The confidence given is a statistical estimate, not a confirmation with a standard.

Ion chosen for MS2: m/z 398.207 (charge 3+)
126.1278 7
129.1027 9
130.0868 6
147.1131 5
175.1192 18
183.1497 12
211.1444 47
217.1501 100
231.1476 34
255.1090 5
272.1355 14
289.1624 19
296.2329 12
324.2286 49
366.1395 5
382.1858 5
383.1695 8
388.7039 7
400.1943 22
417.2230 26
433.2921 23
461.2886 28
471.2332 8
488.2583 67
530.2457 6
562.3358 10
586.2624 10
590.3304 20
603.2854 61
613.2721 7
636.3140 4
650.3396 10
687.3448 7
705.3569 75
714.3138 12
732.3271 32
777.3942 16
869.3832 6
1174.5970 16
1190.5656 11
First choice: QNKLEYQNR (prob. 0.90)
Calculated monoisotopic mass: 1191.5996 Da; Share of listed intensity explained: 13%; Bond coverage: 3 of 8; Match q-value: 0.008; Observed mass: 1191.599 Da
Marked peaks:
  175.1192 y1
  272.1355 y2-NH3
  289.1624 y2
  388.7039 b6^2
  400.1943 y3-NH3
  417.2230 y3

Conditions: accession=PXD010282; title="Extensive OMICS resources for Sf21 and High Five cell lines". Organisms in this study: Spodoptera frugiperda and Trichoplusia ni. Sample details: strain: High Five; material: cells; extract: tryptic peptides, high pH reversed-phase prefractionated; method: MaxQuant Andromeda peak list, HCD FTMS. Digestion was done with trypsin. Fragment m/z values are singly charged equivalents where a charge could be assigned, and as recorded otherwise.